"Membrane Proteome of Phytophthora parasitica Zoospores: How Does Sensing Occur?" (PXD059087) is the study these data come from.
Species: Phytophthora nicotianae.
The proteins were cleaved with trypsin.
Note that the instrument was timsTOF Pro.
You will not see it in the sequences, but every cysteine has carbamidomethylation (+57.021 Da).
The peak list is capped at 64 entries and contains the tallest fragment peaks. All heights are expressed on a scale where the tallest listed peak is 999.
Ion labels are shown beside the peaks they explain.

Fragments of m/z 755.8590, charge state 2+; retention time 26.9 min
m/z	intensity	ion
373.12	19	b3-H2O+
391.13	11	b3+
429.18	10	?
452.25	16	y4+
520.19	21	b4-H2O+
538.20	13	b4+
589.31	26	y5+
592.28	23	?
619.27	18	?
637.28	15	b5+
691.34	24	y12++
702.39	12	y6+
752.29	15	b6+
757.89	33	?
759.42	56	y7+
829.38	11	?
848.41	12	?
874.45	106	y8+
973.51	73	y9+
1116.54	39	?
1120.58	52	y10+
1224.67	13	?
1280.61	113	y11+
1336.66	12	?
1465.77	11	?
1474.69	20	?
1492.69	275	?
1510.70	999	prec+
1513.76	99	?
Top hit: Q[+0.9840]TCFVDGLHFSAK
Conf.: 99%
PTMs: deamidation on Q1
Elemental formula: C67H99N17O21S
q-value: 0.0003
From protein: Isoamyl acetate-hydrolyzing esterase 1 (AM587_10006427, W2MNL8)
Organism: Phytophthora nicotianae
Neutral mass: 1509.703 Da
Order not shown by the fragments: F10-K13